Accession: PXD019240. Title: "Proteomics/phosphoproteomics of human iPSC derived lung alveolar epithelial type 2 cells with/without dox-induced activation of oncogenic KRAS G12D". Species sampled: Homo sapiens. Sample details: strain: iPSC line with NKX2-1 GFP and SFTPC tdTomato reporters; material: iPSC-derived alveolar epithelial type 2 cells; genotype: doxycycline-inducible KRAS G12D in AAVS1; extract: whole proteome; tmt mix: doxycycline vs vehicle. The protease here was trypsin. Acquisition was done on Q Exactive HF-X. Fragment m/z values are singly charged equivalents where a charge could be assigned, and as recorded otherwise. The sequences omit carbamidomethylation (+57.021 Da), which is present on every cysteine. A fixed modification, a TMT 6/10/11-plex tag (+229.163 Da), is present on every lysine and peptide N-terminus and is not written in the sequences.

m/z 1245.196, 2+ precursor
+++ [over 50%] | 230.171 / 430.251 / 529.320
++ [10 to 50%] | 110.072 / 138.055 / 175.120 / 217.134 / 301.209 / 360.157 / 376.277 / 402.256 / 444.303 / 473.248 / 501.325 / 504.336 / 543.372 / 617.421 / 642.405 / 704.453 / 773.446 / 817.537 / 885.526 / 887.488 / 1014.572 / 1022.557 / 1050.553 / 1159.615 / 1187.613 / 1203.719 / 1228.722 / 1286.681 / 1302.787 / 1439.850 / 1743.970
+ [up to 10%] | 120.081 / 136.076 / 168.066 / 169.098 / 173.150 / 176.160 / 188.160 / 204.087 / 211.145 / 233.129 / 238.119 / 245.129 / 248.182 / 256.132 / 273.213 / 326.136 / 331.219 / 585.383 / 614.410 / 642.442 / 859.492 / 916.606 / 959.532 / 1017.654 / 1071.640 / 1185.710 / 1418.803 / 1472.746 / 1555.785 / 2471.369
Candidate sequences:
  AEVIMNYHVGETVLSLQK, probability 0.99
Formula: C106[13C]8H187N25[15N]2O32S
Cleavages seen: 16 of 17
Source protein: Splicing factor 3B subunit 3 (SF3B3, Q15393)
Location: 1089-1106
Observed mass: 2488.377 Da
Residues whose order the peaks leave open: G10-E11
Fragment annotation:
immonium H	110.072
immonium Y	136.076
whole tag	230.171
a1+	273.213
b1+	301.209
y1+	376.277
a2+	402.256
b2+	430.251
a3+	501.325
y2+	504.336
b3+	529.320
a4+	614.410
y3+	617.421
b4+	642.405
y4+	704.453
b5+	773.446
y5+	817.537
a6+	859.492
b6+	887.488
y6+	916.606
y7+	1017.654
a7+	1022.557
b7+	1050.553
a8+	1159.615
y9-H2O+	1185.710
b8+	1187.613
y9+	1203.719
b9+	1286.681
y10+	1302.787
y11+	1439.850
b11+	1472.746
b12-H2O+	1555.785